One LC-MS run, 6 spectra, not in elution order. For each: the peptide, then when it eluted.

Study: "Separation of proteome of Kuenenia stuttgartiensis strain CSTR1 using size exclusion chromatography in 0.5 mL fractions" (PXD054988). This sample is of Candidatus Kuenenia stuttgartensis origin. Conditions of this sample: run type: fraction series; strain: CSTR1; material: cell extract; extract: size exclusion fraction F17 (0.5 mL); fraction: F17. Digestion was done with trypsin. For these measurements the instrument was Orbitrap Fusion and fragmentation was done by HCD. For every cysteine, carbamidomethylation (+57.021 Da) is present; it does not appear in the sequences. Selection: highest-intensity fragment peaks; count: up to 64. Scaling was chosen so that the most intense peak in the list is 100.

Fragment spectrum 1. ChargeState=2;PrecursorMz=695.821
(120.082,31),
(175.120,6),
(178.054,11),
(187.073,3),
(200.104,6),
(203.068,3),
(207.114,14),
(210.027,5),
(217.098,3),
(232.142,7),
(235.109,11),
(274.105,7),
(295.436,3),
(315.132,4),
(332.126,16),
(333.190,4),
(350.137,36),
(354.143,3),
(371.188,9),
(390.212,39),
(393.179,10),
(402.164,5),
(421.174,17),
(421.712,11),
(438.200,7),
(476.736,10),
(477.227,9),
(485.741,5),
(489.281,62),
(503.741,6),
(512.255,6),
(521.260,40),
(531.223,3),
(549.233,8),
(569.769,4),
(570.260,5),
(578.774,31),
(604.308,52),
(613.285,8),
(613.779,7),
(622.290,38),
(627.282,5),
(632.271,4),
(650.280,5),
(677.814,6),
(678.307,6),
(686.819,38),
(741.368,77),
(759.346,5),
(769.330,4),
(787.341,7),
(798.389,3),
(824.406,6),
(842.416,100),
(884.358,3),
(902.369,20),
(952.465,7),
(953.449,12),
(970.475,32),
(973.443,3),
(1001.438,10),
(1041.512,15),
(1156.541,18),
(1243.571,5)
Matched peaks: {"175.120": "y1", "232.142": "y2", "333.190": "y3", "390.212": "y4", "489.281": "y5", "604.308": "y6", "741.368": "y7", "371.188": "y7++", "842.416": "y8", "421.712": "y8++", "970.475": "y9", "485.741": "y9++", "1041.512": "y10", "521.260": "y10++", "1156.541": "y11", "578.774": "y11++", "1243.571": "y12", "622.290": "y12++", "235.109": "b2", "350.137": "b3", "421.174": "b4", "549.233": "b5", "650.280": "b6", "787.341": "b7", "902.369": "b8", "1001.438": "b9", "824.406": "y8-H2O", "952.465": "y9-H2O", "953.449": "y9-NH3", "476.736": "y9-H2O++", "477.227": "y9-NH3++", "512.255": "y10-H2O++", "569.769": "y11-H2O++", "570.260": "y11-NH3++", "613.285": "y12-H2O++", "613.779": "y12-NH3++", "217.098": "b2-H2O", "332.126": "b3-H2O", "531.223": "b5-H2O", "632.271": "b6-H2O", "769.330": "b7-H2O", "884.358": "b8-H2O", "207.114": "a2", "393.179": "a4", "759.346": "a7", "973.443": "a9", "686.819": "p-H2O++", "187.073": "int DA", "200.104": "int AQ", "203.068": "int SD", "274.105": "int SDA", "315.132": "int DAQ", "354.143": "int THD", "402.164": "int SDAQ", "120.082": "F immonium"}
Top candidate: FSDAQTHDVGTGR
Estimated probability: 0.99
tR = 13.8 min

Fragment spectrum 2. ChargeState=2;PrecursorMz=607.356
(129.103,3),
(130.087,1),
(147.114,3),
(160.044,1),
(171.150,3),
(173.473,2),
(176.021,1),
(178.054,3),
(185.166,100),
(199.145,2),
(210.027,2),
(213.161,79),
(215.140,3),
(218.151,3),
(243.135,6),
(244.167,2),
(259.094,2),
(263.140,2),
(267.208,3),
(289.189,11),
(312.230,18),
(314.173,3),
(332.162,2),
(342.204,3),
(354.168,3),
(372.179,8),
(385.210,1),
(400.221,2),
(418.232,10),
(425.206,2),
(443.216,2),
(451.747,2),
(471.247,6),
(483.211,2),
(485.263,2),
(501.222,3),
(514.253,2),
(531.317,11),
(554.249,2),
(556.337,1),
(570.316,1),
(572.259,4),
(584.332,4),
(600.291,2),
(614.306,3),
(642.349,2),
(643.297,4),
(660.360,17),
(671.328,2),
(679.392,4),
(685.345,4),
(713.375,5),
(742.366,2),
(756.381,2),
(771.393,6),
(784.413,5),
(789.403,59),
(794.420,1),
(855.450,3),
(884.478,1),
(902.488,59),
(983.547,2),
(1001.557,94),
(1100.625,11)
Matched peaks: {"147.114": "y1", "218.151": "y2", "289.189": "y3", "418.232": "y4", "531.317": "y5", "660.360": "y6", "789.403": "y7", "902.488": "y8", "451.747": "y8++", "1001.557": "y9", "1100.625": "y10", "213.161": "b2", "312.230": "b3", "129.103": "y1-H2O", "130.087": "y1-NH3", "400.221": "y4-H2O", "642.349": "y6-H2O", "771.393": "y7-H2O", "884.478": "y8-H2O", "983.547": "y9-H2O", "185.166": "a2", "171.150": "int VV-CO", "199.145": "int VV", "215.140": "int IE-CO", "243.135": "int IE", "259.094": "int EE", "314.173": "int LEA", "342.204": "int VIE", "354.168": "int IEE-H2O", "372.179": "int IEE", "385.210": "int LEAA", "443.216": "int ELEA", "471.247": "int VIEE", "485.263": "int IEEL", "501.222": "int EELE"}
Top candidate: IVVIEELEAAK
Estimated probability: 0.99
tR = 26.4 min

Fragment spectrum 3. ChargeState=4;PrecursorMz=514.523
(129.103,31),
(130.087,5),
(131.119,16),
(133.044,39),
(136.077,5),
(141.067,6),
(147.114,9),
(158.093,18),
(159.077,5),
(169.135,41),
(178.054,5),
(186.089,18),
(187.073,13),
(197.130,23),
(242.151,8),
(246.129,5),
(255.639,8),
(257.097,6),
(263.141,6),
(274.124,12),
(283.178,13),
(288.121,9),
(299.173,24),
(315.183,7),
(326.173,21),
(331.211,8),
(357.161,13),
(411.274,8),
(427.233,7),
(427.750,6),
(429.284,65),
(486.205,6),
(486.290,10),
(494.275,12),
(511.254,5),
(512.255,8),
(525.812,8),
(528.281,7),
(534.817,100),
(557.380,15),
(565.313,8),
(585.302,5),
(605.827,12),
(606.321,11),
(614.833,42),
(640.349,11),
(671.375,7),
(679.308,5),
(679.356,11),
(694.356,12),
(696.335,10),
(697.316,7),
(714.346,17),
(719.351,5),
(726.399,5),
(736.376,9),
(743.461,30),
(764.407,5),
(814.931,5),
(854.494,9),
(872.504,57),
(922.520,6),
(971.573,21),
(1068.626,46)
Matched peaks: {"147.114": "y1", "429.284": "y4", "557.380": "y5", "743.461": "y6", "872.504": "y7", "971.573": "y8", "486.290": "y8++", "1068.626": "y9", "534.817": "y9++", "614.833": "y10++", "671.375": "y11++", "764.407": "y13++", "814.931": "y14++", "186.089": "b2", "299.173": "b3", "427.233": "b4", "528.281": "b5", "585.302": "b6", "714.346": "b7", "129.103": "y1-H2O", "130.087": "y1-NH3", "411.274": "y4-H2O", "854.494": "y7-H2O", "427.750": "y7-H2O++", "525.812": "y9-H2O++", "605.827": "y10-H2O++", "606.321": "y10-NH3++", "511.254": "b5-NH3", "696.335": "b7-H2O", "697.316": "b7-NH3", "158.093": "a2", "141.067": "int TG-H2O", "159.077": "int TG", "169.135": "int PV-CO", "187.073": "int GE", "197.130": "int PV", "242.151": "int LQ", "246.129": "int LC-CO", "274.124": "int LC", "283.178": "int KPG", "288.121": "int TGE", "315.183": "int WK", "326.173": "int PVE", "357.161": "int CPV", "486.205": "int CPVE", "512.255": "int PVEW", "640.349": "int PVEWK", "133.044": "C(cam) immonium"}
Top candidate: NALQTGELCPVEWKPGKK
Estimated probability: 0.99
tR = 23.1 min

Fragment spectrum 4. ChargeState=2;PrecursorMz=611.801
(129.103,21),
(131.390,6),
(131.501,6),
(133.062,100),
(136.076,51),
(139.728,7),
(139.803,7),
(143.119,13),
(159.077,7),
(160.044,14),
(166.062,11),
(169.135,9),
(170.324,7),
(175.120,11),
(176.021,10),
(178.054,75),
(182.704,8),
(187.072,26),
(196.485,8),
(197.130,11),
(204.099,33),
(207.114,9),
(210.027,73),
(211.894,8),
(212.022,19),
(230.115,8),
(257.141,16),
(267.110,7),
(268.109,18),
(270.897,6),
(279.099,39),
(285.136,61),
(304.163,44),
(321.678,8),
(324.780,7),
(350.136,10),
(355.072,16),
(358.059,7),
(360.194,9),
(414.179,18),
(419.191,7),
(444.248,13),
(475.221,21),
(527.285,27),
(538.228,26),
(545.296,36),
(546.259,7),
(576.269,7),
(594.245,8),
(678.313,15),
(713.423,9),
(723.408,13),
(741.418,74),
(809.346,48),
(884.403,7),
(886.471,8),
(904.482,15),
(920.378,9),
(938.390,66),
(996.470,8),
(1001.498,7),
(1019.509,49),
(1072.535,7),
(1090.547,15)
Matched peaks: {"133.062": "y1", "204.099": "y2", "678.313": "y6", "444.248": "b4", "545.296": "b5", "321.678": "b6++", "741.418": "b7", "904.482": "b8", "1019.509": "b9", "1090.547": "b10", "187.072": "y2-NH3", "527.285": "b5-H2O", "723.408": "b7-H2O", "886.471": "b8-H2O", "1001.498": "b9-H2O", "1072.535": "b10-H2O", "713.423": "a7", "350.136": "int YDA", "360.194": "int PVY", "475.221": "int PVYD", "546.259": "int PVYDA", "136.076": "Y immonium"}
Top candidate: KSVETPVYDAN
Estimated probability: 0.99
tR = 16.9 min

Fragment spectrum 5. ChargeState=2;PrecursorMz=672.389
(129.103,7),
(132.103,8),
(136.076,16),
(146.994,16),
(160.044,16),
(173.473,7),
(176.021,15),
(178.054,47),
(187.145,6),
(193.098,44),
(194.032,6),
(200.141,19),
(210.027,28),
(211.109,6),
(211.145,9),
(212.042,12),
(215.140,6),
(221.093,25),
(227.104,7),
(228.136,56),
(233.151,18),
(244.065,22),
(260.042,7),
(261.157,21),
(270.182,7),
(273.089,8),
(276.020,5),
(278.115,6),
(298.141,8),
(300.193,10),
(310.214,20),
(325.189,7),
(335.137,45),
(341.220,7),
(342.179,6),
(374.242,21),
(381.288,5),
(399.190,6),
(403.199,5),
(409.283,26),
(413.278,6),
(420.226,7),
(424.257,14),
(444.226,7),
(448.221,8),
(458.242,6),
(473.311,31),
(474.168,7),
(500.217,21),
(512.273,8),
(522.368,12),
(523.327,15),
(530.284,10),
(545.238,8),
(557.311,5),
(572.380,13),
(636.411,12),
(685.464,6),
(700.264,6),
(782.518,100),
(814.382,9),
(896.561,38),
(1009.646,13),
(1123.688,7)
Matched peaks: {"261.157": "y2", "374.242": "y3", "473.311": "y4", "572.380": "y5", "685.464": "y6", "782.518": "y7", "896.561": "y8", "1009.646": "y9", "1123.688": "y10", "221.093": "b2", "335.137": "b3", "448.221": "b4", "129.103": "y1-H2O", "545.238": "b5-NH3", "193.098": "a2", "420.226": "a4", "200.141": "int NL-CO", "211.145": "int PL", "228.136": "int NL", "278.115": "int YN", "310.214": "int PLV", "325.189": "int LNP", "342.179": "int NLN", "409.283": "int PLVV", "424.257": "int NPLV", "522.368": "int PLVVI", "636.411": "int PLVVIN", "136.076": "Y immonium"}
Top candidate: GYNLNPLVVINK
Estimated probability: 0.99
tR = 27.7 min

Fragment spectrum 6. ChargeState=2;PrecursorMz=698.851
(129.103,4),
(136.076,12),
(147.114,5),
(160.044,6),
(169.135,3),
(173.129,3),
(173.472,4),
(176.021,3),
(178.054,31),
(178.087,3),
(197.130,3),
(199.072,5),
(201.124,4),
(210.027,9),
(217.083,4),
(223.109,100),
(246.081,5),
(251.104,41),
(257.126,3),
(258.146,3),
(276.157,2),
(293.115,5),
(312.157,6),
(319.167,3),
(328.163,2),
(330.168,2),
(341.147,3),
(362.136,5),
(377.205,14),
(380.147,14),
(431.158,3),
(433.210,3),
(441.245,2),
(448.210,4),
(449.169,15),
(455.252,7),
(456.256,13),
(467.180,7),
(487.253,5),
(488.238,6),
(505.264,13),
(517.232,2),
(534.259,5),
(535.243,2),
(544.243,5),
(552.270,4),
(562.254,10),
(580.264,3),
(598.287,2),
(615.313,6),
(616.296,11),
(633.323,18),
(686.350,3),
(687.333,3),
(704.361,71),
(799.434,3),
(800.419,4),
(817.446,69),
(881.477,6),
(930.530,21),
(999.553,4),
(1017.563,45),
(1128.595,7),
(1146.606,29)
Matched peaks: {"147.114": "y1", "276.157": "y2", "377.205": "y3", "505.264": "y4", "633.323": "y5", "704.361": "y6", "817.446": "y7", "930.530": "y8", "1017.563": "y9", "1146.606": "y10", "251.104": "b2", "380.147": "b3", "467.180": "b4", "580.264": "b5", "129.103": "y1-H2O", "258.146": "y2-H2O", "487.253": "y4-H2O", "488.238": "y4-NH3", "615.313": "y5-H2O", "616.296": "y5-NH3", "686.350": "y6-H2O", "687.333": "y6-NH3", "799.434": "y7-H2O", "800.419": "y7-NH3", "999.553": "y9-H2O", "1128.595": "y10-H2O", "362.136": "b3-H2O", "449.169": "b4-H2O", "562.254": "b5-H2O", "223.109": "a2", "552.270": "a5", "173.129": "int SL-CO", "199.072": "int ES-H2O", "201.124": "int SL", "217.083": "int ES", "257.126": "int QQ", "293.115": "int YE", "312.157": "int ESL-H2O", "328.163": "int AQQ", "330.168": "int ESL", "441.245": "int LAQQ", "136.076": "Y immonium"}
Top candidate: SYESLLAQQTEK
Estimated probability: 0.99
tR = 21.9 min